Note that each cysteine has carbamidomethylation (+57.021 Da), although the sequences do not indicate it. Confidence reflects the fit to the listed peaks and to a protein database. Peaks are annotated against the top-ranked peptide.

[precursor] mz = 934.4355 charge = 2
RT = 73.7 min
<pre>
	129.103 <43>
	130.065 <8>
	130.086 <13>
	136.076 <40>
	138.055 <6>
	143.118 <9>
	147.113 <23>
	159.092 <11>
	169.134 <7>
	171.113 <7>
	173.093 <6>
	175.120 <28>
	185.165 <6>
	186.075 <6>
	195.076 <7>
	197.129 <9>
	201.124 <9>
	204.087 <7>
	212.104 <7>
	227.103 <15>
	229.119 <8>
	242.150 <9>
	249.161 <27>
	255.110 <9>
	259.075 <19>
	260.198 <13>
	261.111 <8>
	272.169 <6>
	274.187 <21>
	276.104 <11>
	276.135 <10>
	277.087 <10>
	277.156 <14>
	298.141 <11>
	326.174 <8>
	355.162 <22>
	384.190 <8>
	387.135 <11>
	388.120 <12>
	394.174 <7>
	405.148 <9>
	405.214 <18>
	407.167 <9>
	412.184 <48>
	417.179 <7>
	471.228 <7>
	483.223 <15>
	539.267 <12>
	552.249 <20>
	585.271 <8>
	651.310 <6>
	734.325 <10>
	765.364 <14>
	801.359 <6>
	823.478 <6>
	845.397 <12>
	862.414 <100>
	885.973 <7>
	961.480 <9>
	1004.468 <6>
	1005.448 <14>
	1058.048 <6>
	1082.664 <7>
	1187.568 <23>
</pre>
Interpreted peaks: y1-18 (129.103); y1-17 (130.086); immonium Y (136.076); y1 (147.113); a2 (249.161); b2 (277.156); int. PEV (326.174); int. QM(+15.99)E-18 (387.135); int. QM(+15.99)E (405.148); b3 (405.214); int. PPEF (471.228); y4 (539.267); b4 (552.249); int. PPEFN (585.271); y6 (765.364); y7-17 (845.397); y7 (862.414); y8 (961.480); y10 (1187.568)
Top hit: YIQM(+15.99)EPEVPPEFNMK
Match probability: 99%
Runners-up: none in contention
Modifications: oxidation on M4; Monoisotopic mass: 1866.8532 Da; Precursor error: +1.7 ppm; Intensity explained: 46%; Cleavages seen: 9 of 14; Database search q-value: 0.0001; Stretches of unproven order: Y1-I2, P6-E7, P10-E11, F12-M14

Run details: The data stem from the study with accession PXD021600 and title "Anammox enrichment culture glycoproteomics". The study's record names Candidatus Kuenenia stuttgartensis and Candidatus Brocadia sapporoensis. The sample: material: enrichment culture biomass. Protein cleavage by trypsin. These are HCD spectra acquired on Q Exactive.